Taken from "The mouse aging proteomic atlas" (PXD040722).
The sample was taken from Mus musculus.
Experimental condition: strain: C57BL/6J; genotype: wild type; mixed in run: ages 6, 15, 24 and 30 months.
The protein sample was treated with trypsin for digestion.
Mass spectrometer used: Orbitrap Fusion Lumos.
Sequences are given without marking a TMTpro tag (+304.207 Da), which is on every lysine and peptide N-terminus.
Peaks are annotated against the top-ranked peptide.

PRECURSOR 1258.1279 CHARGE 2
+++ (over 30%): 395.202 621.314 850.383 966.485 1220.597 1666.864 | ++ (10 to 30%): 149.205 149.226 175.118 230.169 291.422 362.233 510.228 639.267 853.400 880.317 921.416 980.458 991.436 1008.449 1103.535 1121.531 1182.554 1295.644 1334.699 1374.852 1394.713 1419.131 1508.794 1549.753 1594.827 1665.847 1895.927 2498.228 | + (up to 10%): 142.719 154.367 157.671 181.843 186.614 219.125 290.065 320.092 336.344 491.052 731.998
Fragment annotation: 175.118 [y1 +R]; 395.202 [y3 +YG]; 510.228 [y4 +D]; 639.267 [y5 +E]; 853.400 [y7 +TL]; 966.485 [y8 +L]; 1182.554 [y10 +TD]; 1295.644 [y11 +I]; 1394.713 [y12 +V]; 1594.827 [y14 +SL]; 1665.847 [y15 +A]; 362.233 [b1 +G]; 621.314 [b4 +GSD]; 850.383 [b6 +ND]; 921.416 [b7 +A]; 1008.449 [b8 +S]; 1121.531 [b9 +L]; 1220.597 [b10 +V]; 1549.753 [b13 +ITD]; 1103.535 [b9-H2O]; 980.458 [a8]
Peptide candidates:
1) GGSDNDASLVITDLTLEDYGR (0.99)
Modifications: only the fixed ones; Formula: C100[13C]7H172N26[15N]2O41; Monoisotopic mass: 2514.2410 Da; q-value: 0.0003; Measured neutral mass: 2514.241 Da; Order not shown by the fragments: G2-D4, N5-D6, T12-D13, T15-L16, Y19-G20